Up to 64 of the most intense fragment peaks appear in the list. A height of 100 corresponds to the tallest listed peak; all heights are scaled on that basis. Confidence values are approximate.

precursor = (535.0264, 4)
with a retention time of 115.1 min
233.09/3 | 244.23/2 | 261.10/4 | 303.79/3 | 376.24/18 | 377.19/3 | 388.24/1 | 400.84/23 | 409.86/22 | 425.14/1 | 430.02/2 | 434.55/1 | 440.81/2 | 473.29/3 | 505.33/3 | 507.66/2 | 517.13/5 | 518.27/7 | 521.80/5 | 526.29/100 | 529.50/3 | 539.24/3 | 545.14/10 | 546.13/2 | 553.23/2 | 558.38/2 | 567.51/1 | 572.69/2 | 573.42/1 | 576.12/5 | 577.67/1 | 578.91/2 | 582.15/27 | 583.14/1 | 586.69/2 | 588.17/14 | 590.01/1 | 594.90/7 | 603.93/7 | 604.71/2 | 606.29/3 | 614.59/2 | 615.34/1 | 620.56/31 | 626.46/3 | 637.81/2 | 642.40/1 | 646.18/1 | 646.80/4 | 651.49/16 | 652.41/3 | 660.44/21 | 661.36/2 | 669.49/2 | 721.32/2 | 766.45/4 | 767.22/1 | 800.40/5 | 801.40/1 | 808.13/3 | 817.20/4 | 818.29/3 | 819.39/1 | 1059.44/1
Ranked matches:
- LFTFHADIC[Carbamidomethyl]TLPDTEK[TMT6plex] - almost certain, 99%
Elemental formula: C94[13C]4H150N21[15N]O29S
Error: +0.0 ppm
Protein match: Albumin (ALB, P02769)
Order not shown by the fragments: L1-F2, T3-I8, C9-T10, P12-D13
Interpreted peaks:
ion	m/z
a2	233.09
b2	261.10
y3++	303.79
y1	376.24
y1 isotope	377.19
y5-H2O++	400.84
y5++	409.86
b8++	473.29
y2	505.33
b10++	603.93
y3	606.29
y14-H2O+++	620.56
b11-H2O++	651.49
b11++	660.44
b13++	766.45
y5-H2O	800.40
y5-H2O isotope	801.40

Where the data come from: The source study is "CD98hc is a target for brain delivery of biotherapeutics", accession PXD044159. The specimen is from Homo sapiens. Digestion was done with trypsin. Fragmentation by CID; spectra measured on Orbitrap Fusion. Expect fragment mass errors of up to 0.5 m/z.